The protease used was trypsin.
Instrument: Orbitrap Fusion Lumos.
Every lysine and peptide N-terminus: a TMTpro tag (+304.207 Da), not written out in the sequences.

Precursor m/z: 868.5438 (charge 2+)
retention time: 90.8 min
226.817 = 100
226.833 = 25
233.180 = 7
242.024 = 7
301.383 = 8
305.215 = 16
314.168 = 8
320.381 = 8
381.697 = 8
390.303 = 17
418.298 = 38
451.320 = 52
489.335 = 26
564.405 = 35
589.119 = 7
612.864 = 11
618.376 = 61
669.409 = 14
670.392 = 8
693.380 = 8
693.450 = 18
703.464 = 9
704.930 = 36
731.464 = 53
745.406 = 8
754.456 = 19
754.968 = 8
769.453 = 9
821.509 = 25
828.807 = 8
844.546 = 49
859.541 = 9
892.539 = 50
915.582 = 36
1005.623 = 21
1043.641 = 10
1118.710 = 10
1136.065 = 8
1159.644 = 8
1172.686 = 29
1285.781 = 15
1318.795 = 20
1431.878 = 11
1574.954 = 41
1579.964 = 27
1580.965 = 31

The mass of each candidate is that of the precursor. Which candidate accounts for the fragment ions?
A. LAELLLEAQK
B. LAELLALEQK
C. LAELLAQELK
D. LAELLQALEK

C. Ion matches (b and y): 11 for A, 13 for B, 17 for C and 13 for D.

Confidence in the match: 0.99
Marked peaks: 451.320 y(1) | 564.405 y(2) | 693.450 y(3) | 821.509 y(4) | 892.539 y(5) | 1005.623 y(6) | 1118.710 y(7) | 1318.795 y(9) | 418.298 b(1) | 489.335 b(2) | 618.376 b(3) | 731.464 b(4) | 844.546 b(5) | 915.582 b(6) | 1043.641 b(7) | 1172.686 b(8) | 1285.781 b(9) | 390.303 a(1) | 703.464 a(4) | 859.541 parent-H2O 2+ | 305.215 intact tag